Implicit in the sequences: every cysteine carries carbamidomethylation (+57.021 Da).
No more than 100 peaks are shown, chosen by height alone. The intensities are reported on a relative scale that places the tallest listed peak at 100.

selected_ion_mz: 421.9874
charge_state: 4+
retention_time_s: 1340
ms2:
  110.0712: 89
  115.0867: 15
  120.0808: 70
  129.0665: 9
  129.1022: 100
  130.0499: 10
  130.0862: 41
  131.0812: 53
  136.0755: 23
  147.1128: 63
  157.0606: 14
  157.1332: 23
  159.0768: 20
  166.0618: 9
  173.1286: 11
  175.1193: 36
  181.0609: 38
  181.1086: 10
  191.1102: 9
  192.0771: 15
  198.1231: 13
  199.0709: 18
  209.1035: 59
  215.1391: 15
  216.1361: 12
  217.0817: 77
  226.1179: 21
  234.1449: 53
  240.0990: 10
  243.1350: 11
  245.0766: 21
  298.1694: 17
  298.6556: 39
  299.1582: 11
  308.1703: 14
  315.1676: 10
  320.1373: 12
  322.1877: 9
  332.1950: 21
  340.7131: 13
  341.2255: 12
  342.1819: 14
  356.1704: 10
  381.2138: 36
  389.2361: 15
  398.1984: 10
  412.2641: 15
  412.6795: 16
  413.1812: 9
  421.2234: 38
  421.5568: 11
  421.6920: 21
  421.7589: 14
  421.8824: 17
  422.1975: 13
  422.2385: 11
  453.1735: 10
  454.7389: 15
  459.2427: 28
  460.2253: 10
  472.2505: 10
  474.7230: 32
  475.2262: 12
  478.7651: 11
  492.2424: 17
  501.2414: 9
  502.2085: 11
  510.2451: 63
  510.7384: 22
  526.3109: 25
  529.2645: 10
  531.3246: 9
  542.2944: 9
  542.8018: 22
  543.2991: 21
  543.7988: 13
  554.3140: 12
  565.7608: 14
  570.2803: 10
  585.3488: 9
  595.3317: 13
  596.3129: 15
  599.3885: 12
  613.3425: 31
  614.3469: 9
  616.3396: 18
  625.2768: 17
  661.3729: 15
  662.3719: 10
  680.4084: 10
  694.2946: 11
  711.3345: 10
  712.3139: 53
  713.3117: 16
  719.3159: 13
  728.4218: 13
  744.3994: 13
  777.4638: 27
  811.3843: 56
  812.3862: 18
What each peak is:
147.1128  y1
680.4084  y6
340.7131  y6²⁺
777.4638  y7
389.2361  y7²⁺
554.3140  b4
342.1819  b5²⁺
454.7389  b7²⁺
129.1022  y1-H2O
130.0862  y1-NH3
215.1391  y4-NH3²⁺
332.1950  y6-NH3²⁺
110.0712  imm H
120.0808  imm F
Call: IFRHEPQPPHSVLK
Reliability: 90%
Alternatives: none close
Calculated monoisotopic mass: 1683.9209 Da | Bonds covered: 5 of 13 | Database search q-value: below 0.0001 | Protein match: NCK-interacting protein with SH3 domain (Nckipsd, Q9ESJ4) | Protein positions: 595-608 | Species: Mus musculus | Observed mass: 1683.920 Da | Order not shown by the fragments: I1-H4, P6-Q7, P9-L13

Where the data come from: The study's record names Homo sapiens and Mus musculus. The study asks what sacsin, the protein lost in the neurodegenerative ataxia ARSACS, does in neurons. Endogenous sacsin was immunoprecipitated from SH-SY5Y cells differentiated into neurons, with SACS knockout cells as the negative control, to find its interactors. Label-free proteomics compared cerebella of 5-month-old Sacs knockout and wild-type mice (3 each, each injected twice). The sample: strain: C57BL/6; material: cerebellum; genotype: wild type; extract: whole tissue lysate (8 M urea); method: Orbitrap Exploris 480. Peptides were produced with trypsin as the protease. The peptide ions were fragmented by HCD.